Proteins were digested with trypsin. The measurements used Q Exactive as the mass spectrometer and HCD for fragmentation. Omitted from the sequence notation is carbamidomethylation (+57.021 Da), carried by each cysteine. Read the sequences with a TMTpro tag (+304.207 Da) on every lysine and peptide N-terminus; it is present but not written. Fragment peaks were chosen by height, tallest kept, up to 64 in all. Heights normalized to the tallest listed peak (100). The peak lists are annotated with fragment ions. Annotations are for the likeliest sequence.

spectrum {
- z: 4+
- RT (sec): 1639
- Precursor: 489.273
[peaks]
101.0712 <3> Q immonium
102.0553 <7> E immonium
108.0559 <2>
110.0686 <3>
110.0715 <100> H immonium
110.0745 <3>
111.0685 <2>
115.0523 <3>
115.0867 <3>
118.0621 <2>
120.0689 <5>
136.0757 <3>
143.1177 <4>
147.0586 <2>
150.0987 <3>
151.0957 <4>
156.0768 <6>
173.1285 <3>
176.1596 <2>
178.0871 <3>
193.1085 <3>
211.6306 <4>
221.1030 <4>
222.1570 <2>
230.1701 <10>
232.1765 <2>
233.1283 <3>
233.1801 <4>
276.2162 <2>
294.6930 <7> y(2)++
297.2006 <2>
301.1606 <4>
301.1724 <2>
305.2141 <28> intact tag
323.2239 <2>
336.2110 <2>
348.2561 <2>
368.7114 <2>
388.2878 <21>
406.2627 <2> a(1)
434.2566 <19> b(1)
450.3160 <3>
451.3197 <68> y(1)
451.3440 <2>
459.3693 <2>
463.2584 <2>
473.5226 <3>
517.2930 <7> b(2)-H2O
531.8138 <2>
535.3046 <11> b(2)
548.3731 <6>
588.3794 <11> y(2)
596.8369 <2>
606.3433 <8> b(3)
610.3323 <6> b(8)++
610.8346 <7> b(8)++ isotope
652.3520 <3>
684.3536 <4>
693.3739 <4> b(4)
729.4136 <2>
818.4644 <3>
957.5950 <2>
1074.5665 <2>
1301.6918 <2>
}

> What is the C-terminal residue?
K, that is, lysine.

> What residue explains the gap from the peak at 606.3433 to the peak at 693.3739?
The step is 87.0306; serine (S) has residue mass 87.0320 and matches it.

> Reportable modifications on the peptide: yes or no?
Yes, it carries oxidation on M9.

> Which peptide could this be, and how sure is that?
1) ETASLRQEM(ox)HK | secure, 99%

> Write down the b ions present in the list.
b1, b2, b3, b4 and b8.

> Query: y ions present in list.
y1 and y2.